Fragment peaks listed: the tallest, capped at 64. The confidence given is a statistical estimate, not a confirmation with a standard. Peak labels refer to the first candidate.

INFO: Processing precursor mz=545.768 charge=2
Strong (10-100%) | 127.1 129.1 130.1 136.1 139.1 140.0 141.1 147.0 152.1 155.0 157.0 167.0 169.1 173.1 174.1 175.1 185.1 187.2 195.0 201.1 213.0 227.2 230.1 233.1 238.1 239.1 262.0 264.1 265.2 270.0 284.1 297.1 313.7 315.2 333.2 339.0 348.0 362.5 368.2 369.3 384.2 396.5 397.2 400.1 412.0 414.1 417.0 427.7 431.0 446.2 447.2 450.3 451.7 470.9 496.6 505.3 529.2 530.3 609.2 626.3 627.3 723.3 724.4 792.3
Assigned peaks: a2 = 173.1 | y1 = 175.1 | b2 = 201.1 | y2 = 262.0 | y6²⁺ = 313.7 | y7²⁺ = 362.5 | b3 = 368.2 | y5 = 529.2 | y5 M+1 = 530.3 | y6 = 626.3 | y6 M+1 = 627.3 | y7 = 723.3 | y7 M+1 = 724.4
Ranked matches:
  TVS(ph)PPPGISR | 0.98
Elemental formula: C44H76N13O17P; Explained intensity: 35%; Bond coverage: 6 of 9; Taxon: Mus musculus; Observed mass: 1089.521 Da

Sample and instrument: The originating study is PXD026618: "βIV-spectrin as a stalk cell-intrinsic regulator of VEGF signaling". Derived from Mus musculus. Cell lysates in-gel digested with trypsin or in-solution digested with sequential TiO2/Fe-NTA phosphopeptide enrichment (n=3 per group); nanoLC-ESI-MS/MS positive mode on Orbitrap Fusion Lumos; Mascot/Scaffold search, Progenesis label-free quantification. Conditions of this sample: material: endothelial cells; extract: phosphopeptide enrichment, TiO2. What were the spectra measured on? Orbitrap Fusion Lumos. Fragment m/z values are accurate only to about 0.5.